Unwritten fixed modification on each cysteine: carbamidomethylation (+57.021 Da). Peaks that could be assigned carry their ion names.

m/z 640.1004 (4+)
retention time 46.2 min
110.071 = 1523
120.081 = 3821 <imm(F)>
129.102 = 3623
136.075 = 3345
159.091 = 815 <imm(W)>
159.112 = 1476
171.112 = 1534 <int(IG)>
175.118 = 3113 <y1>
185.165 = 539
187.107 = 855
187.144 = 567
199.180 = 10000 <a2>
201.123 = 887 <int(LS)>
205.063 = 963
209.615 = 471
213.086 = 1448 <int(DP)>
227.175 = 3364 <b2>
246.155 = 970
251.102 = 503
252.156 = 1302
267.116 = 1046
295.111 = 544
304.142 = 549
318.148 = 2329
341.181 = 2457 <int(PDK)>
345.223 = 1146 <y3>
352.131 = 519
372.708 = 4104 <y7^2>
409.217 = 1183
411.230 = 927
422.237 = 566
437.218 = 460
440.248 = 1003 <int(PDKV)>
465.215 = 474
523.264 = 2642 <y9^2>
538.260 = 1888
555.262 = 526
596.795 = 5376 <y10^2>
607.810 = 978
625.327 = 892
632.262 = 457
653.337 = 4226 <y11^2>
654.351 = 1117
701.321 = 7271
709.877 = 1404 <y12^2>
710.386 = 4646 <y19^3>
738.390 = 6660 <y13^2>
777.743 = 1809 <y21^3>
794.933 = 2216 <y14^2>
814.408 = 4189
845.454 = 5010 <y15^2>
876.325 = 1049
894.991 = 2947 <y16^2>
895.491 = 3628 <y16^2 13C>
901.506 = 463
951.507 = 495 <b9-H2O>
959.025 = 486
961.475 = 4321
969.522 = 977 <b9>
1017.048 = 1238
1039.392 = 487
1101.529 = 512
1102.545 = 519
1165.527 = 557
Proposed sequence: LLSDPDKVTIGLLFWDGRGEGLR (99%)
Mods: none
Molecular formula: C116H185N31O34
Calculated monoisotopic mass: 2556.3700 Da
Mass error: +1.0 ppm
Observed mass: 2556.372 Da
Stretches of unproven order: S3-D4, P5-K7, W15-D16, G17-E20, G21-L22

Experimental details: The origin of the sample is Homo sapiens. Sample details: material: urine; clinical group: healthy; extract: protein fraction (ultrafiltration retentate, digested); fraction: fraction 7-9; method: LC-MS/MS, Q Exactive. The method of fragmentation was HCD.